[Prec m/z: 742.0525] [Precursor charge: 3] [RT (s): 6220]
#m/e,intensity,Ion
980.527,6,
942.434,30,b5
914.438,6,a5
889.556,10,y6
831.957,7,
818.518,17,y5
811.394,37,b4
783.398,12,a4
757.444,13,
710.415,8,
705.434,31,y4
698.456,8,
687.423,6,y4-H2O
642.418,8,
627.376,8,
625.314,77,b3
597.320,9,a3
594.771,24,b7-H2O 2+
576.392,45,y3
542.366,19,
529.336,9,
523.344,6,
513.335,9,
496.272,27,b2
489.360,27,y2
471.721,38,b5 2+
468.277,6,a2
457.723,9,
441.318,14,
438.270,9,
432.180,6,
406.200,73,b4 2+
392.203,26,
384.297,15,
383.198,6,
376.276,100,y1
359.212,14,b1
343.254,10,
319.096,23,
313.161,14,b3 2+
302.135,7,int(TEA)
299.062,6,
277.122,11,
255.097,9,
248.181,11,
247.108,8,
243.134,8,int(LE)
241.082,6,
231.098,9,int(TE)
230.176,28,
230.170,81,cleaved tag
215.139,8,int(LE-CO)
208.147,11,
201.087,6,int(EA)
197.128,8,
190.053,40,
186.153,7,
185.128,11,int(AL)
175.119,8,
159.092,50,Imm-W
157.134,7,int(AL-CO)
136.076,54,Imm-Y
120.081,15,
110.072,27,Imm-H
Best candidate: [TMT6plex]-EHEWMYTEALESLK[TMT6plex], probability 99%
Calculated mass: 2223.1288 Da
Mass error: +3.1 ppm
Share of listed intensity explained: 69%
Protein match: SWI/SNF-related matrix-associated actin-dependent regulator of chromatin subfamily A containing DEAD/H box 1 (SMARCAD1, Q9H4L7)
Position in protein: 277-290
Protein's organism: Homo sapiens

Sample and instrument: organism=Homo sapiens. Sample details: run type: fraction series; material: cells; fraction: 4. The proteins had been digested by trypsin. MS/MS on Q Exactive HF, fragmentation by HCD.